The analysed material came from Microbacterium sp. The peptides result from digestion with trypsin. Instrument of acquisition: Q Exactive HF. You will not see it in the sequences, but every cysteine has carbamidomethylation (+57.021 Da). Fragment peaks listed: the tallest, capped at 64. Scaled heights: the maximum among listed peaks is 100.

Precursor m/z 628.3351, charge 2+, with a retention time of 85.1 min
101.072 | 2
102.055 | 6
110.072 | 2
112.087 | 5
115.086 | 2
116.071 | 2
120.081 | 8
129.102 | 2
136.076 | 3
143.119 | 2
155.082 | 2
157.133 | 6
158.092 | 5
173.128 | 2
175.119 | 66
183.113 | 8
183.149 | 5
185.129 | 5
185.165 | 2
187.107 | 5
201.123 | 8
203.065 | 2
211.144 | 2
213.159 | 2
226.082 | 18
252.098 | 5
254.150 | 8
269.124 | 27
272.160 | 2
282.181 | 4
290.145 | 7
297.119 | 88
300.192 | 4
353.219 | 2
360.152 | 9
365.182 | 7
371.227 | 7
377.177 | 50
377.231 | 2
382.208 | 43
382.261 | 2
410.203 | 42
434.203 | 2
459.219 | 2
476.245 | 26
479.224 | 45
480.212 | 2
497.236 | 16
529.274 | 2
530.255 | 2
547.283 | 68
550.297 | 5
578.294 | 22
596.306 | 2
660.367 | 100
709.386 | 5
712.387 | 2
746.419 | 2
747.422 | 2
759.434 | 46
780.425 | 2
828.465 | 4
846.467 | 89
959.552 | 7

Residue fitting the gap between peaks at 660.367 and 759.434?
The interval measures 99.067 and matches valine (V), residue mass 99.068.

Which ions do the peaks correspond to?
175.119: y1
290.145: y2
377.177: y3
476.245: y4
547.283: y5
660.367: y6
759.434: y7
846.467: y8
959.552: y9
226.082: b2
297.119: b3
410.203: b4
497.236: b5
596.306: b6
709.386: b7
780.425: b8
158.092: y1-NH3
360.152: y3-NH3
459.219: y4-NH3
529.274: y5-H2O
530.255: y5-NH3
828.465: y8-H2O
479.224: b5-H2O
480.212: b5-NH3
578.294: b6-H2O
269.124: a3
382.208: a4
157.133: int AL-CO
173.128: int LS-CO
183.113: int LS-H2O
185.129: int AL
185.165: int VI-CO
187.107: int SV
201.123: int LS
203.065: int SD
213.159: int VI
254.150: int ALS-H2O
272.160: int ALS
282.181: int LSV-H2O
300.192: int LSV
371.227: int ALSV
101.072: Imm-Q
112.087: Imm-R-NH3

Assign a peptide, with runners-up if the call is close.
(-17.03)-QNALSVIAVSDR [very high]

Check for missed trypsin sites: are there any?
No site was missed.

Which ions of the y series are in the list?
y1, y2, y3, y4, y5, y6, y7, y8 and y9.